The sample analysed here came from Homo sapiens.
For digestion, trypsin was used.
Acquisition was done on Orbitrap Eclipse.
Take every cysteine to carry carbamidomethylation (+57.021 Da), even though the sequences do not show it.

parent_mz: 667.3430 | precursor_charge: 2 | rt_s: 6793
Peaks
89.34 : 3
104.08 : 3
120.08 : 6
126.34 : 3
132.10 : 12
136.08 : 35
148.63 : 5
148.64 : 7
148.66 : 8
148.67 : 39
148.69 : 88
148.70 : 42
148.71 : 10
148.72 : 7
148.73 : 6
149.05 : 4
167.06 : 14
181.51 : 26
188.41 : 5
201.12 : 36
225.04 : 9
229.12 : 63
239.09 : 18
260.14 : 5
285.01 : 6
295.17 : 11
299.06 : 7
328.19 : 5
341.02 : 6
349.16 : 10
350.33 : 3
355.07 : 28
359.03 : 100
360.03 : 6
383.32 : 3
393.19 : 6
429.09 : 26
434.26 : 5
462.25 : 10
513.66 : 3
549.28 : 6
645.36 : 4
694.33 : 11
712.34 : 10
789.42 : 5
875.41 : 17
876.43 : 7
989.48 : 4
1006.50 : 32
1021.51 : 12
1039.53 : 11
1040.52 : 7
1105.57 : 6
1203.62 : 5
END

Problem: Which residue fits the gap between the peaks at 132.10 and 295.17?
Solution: The gap comes to 163.07. The residue that fits is tyrosine (Y), residue mass 163.06.

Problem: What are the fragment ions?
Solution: 132.10 y1 +L, 295.17 y2 +Y, 1006.50 y8, 1105.57 y9 +V, 229.12 b2 +DL, 328.19 b3 +V, 789.42 b7, 1039.53 b9 +SY, 989.48 y8-17, 1021.51 b9-18, 201.12 a2, 349.16 int. PNH, 462.25 int. PNHL, 549.28 int. PNHLS, 712.34 int. PNHLSY, 136.08 Y immonium

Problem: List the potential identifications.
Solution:
  DLVPNHLSYYL - confident

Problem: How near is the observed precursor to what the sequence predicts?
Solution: We calculate m/z 667.3430, so the error is 0.0 ppm.

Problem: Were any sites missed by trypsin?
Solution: None present.